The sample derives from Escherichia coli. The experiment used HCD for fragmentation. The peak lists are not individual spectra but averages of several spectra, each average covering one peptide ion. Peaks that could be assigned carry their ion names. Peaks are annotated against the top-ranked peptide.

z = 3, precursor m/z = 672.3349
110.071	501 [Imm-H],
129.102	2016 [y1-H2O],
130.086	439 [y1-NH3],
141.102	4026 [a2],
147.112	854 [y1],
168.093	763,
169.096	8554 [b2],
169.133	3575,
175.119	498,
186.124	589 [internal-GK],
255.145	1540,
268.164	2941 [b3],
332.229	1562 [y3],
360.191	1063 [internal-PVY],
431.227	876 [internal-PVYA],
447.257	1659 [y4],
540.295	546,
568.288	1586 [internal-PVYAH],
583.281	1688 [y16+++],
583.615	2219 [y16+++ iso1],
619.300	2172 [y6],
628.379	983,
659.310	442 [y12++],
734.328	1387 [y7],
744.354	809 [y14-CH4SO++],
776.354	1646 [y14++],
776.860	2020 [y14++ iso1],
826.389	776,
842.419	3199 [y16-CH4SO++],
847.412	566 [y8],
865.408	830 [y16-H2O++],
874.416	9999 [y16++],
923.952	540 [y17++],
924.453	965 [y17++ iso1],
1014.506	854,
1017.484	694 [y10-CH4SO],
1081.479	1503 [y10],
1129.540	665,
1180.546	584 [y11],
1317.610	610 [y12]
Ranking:
1) APVPVYAHVSM(+15.99)IN(+0.98)GDDGKK	almost certain
Mods: oxidation on M11 and deamidation on N13
Formula: C88H139N23O29S
Explained intensity: 85%
Cleavages seen: 12 of 18
Protein: Glutamate--tRNA ligase (gltX, P04805)
Order taken from the database: A1-P2, P4-V5, Y6-A7, S10-M11, G14-D15, G17-K18